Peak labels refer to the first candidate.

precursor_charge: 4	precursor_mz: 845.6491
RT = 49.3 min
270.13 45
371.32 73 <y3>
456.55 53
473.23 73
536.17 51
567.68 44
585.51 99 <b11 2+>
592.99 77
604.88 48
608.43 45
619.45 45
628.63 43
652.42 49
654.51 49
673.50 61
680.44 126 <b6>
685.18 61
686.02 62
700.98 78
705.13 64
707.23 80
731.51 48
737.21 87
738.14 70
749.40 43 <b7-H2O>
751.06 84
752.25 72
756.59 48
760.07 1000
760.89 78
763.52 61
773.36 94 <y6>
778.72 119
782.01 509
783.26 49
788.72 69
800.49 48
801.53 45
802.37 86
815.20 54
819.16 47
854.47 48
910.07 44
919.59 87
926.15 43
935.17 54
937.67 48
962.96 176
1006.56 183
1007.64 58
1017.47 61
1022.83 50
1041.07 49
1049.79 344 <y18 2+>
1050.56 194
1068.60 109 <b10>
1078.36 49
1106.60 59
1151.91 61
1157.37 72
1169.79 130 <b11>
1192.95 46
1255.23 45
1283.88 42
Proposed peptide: KSTYSLSSTLTLSSSEYQSHNAYAC[+71.0371]EVSHK
Conf.: very low, 30%
Precursor neutral mass: 3378.567 Da

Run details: Material from Ovis aries was analysed. The study examines how chronic oral bisphenol S exposure (0 or 50 µg/kg/day) affects the granulosa cell proteome of ewes on restricted or well-fed diets, in a 2x2 design with 4 pooled biological replicates per group. The sample: strain: Ile-de-France; material: granulosa cells from preovulatory follicles; fraction: gel band 3. Proteolysis: trypsin. Acquisition instrument: LTQ Orbitrap Velos. Fragment m/z values are accurate only to about 0.5.